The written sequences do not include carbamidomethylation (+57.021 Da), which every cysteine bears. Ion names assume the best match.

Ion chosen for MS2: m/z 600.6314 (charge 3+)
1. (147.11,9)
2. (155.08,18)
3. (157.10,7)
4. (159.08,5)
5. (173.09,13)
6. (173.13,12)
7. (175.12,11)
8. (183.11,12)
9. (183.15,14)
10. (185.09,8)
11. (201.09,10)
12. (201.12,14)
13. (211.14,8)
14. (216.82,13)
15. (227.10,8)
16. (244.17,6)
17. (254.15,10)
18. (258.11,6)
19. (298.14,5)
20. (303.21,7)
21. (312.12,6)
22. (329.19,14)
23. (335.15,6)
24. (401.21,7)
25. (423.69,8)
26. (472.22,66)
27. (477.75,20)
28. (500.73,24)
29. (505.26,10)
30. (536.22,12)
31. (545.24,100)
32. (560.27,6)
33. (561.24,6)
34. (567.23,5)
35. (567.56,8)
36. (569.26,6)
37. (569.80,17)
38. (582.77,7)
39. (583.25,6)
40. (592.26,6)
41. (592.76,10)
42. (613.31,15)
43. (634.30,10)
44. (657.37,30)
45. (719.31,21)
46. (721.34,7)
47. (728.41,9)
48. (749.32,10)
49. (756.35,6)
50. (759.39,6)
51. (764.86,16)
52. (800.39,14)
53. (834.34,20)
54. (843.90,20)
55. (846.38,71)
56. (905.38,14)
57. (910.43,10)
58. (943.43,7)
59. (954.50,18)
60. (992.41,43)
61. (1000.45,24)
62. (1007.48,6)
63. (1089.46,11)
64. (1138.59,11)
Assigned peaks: 147.11 (y1) | 173.13 (a2) | 183.11 (b2-H2O) | 201.12 (b2) | 244.17 (a3) | 254.15 (b3-H2O) | 298.14 (internal PEA) | 303.21 (y2) | 329.19 (y6²⁺) | 401.21 (y3-NH3) | 477.75 (y9²⁺) | 569.80 (y11²⁺) | 613.31 (y12²⁺) | 657.37 (y6) | 721.34 (y14²⁺) | 728.41 (y7) | 756.35 (y15-NH3²⁺) | 764.86 (y15²⁺) | 800.39 (y16²⁺) | 843.90 (y17²⁺) | 846.38 (b9) | 943.43 (b10) | 954.50 (y9) | 1138.59 (y11)
Best match: LSASSESPSPEAPAADRK - near certain
Modified residues: none; Elemental formula: C74H122N22O30; Theoretical neutral mass: 1798.8697 Da; Bonds covered: 12 of 17; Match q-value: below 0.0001; From protein: Enoyl-CoA delta isomerase 2 (ECI2, A0AAA9TZC7); Location: 117-134; Species: Bos taurus; Observed mass: 1798.872 Da
Probably mixed in: AEGPPDEAVCR/2 at m/z 600.77, with 175.12 (y1) | 201.09 (b2) | 258.11 (b3) | 335.15 (y2) | 505.26 (y4) | 634.30 (y5) | 749.32 (y6) | 1000.45 (y9)

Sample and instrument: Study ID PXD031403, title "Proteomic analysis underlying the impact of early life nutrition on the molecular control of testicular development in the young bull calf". Sample organism: Bos taurus. Sample details: material: testes parenchyma. Digested with trypsin. Run on Q Exactive, fragmented with HCD.